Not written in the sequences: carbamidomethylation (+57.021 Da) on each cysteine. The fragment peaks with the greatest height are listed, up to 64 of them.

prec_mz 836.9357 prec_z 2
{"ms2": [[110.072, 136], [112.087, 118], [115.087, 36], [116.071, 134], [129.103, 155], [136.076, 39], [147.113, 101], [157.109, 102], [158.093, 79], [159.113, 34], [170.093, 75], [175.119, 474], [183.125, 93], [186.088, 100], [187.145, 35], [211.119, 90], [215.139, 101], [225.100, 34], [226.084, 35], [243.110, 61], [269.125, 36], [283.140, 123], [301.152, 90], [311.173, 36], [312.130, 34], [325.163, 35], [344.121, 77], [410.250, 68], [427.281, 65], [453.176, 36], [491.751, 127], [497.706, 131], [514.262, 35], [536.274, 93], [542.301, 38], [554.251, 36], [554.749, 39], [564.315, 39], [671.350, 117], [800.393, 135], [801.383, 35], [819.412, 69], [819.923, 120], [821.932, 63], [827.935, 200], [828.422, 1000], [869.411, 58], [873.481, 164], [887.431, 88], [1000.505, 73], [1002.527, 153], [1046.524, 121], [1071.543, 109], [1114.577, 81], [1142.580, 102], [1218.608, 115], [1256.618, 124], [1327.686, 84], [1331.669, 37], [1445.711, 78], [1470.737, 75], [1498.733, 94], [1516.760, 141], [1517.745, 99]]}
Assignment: RANLSEESLAANVE[Methyl]R
How sure: 90%
Modifications: methylation on E14
Chemical formula: C68H117N23O26
Share of listed intensity explained: 62%
Bond coverage: 13 of 14
Identified fragments:
imm. R-17 112.087
y1-18 157.109
y1-17 158.093
y1 175.119
internal-AN 186.088
b2-17 211.119
y2-17 301.152
b3-17 325.163
b9-18^2 491.751
y4-17 514.262
b10^2 536.274
b5 542.301
b6 671.350
b7 800.393
prec-18^2 827.935
prec-17^2 828.422
b8-18 869.411
y8 873.481
b8 887.431
b9 1000.505
y9 1002.527
b10 1071.543
b11 1142.580
y11 1218.608
b12 1256.618
y12 1331.669
y13 1445.711
b14 1498.733
y14 1516.760

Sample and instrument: The biological source of the sample is Neurospora crassa. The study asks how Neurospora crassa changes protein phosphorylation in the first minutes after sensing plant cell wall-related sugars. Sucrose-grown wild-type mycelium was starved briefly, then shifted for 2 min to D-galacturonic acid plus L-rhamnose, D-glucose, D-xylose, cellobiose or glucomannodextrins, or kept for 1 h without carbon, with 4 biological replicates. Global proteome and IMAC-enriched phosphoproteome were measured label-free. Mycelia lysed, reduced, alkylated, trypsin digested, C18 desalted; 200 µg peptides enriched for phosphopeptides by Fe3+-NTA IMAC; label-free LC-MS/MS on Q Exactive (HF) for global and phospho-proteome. The protein sample was treated with trypsin for digestion.